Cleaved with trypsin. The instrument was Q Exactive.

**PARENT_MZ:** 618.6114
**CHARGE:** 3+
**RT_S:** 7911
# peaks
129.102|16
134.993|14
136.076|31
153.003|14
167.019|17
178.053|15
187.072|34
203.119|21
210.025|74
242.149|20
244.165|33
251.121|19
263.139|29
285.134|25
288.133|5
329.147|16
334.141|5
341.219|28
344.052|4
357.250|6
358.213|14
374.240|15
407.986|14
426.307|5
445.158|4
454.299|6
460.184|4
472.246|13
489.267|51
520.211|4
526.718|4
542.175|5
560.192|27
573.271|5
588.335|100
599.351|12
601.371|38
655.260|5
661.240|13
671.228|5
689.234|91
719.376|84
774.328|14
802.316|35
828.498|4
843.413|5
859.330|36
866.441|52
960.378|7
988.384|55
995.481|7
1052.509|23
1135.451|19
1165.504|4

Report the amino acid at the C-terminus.
It is lysine (K).

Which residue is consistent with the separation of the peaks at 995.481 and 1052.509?
A residue mass of 57.021, that of glycine (G), matches the observed gap of 57.028.

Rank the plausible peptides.
HFC[Carbamidomethyl]DELGEFMVDNLK 0.99

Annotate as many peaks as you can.
  588.34 y5
  689.23 b5
  719.38 y6
  988.38 b8
  866.44 y7
  489.27 y4
  859.33 b7
  802.32 b6
  187.07 internal-GE
  560.19 b4
  285.13 b2
  1052.51 y9
  1135.45 b9
  129.10 y1-H2O
  329.15 internal-VDN
  374.24 y3
  774.33 a6
  661.24 a5
  472.25 y4-NH3
  995.48 y8
  334.14 internal-GEF
  671.23 b5-H2O
  542.18 b4-H2O
  460.18 internal-MVDN

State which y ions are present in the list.
y3, y4, y5, y6, y7, y8 and y9.

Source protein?
Putative phospholipase B-like 1 (Y37D8A.2, Q9XWV2), residues 116 to 130.

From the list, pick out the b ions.
b2, b4, b5, b6, b7, b8 and b9.

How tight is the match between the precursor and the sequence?
The m/z should be 618.6114 in theory, so the error is 0.0 ppm.